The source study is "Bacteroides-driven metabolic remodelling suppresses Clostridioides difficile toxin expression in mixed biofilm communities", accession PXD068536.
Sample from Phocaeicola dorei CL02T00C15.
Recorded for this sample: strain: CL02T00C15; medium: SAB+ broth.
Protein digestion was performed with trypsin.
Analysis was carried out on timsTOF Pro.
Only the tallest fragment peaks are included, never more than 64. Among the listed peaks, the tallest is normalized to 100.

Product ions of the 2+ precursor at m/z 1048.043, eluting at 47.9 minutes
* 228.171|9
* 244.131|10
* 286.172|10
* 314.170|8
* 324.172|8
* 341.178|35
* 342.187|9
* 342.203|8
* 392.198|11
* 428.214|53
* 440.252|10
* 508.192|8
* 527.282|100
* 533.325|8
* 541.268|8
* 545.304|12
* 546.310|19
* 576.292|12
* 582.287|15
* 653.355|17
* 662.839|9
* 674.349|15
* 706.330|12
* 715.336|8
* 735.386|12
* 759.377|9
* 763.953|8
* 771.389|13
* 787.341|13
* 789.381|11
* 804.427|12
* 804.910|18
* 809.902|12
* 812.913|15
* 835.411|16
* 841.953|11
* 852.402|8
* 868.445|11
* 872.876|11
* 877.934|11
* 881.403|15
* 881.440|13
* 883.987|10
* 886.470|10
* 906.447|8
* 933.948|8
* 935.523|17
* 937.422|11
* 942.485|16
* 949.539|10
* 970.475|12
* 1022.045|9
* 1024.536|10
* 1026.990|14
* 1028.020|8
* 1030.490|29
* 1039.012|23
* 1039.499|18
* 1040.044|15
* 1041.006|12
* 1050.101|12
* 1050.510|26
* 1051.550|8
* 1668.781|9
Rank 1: VKEGDLEQAMAAYGVVTSVK, 0.60; or other, 0.40
Observed mass: 2094.071 Da
Explained peaks: 228.171 = b2; 533.325 = y5; 662.839 = y13 2+; 771.389 = b7; 881.440 = b8-H2O; 942.485 = a9; 970.475 = b9; 1039.012 = precursor-H2O 2+; 1039.499 = precursor-NH3 2+